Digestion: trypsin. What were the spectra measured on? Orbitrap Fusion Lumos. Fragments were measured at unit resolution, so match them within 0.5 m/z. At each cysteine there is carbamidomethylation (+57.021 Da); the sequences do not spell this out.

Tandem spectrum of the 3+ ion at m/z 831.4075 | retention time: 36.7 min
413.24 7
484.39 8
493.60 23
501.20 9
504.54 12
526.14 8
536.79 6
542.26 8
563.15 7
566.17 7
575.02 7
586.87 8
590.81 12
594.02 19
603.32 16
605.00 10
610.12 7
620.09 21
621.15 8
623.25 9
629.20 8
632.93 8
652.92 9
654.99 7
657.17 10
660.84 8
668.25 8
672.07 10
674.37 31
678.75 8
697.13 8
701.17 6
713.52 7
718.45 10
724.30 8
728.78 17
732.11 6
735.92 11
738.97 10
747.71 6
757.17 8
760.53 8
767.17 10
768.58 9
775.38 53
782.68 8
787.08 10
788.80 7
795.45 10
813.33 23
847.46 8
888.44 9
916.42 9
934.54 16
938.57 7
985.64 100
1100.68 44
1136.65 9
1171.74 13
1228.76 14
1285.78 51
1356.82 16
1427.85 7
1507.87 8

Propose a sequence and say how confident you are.
- AFSAGADVQSMAAGGADPITAVELSR	99%

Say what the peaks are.
- 674.37: y6
- 775.38: y7
- 985.64: y9
- 493.60: y9(2+)
- 1100.68: y10
- 1171.74: y11
- 1228.76: y12
- 1285.78: y13
- 1356.82: y14
- 1427.85: y15
- 847.46: b9
- 934.54: b10
- 1136.65: b12
- 632.93: b14(2+)
- 697.13: b16(2+)
- 1507.87: b17
- 916.42: b10-H2O
- 603.32: y5 or b7-NH3

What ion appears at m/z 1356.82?
mz=1356.82; ion=y14; description=the last 14 residues (AGGADPITAVELSR), charge 1+

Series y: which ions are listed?
y6, y7, y9, y10, y11, y12, y13, y14 and y15.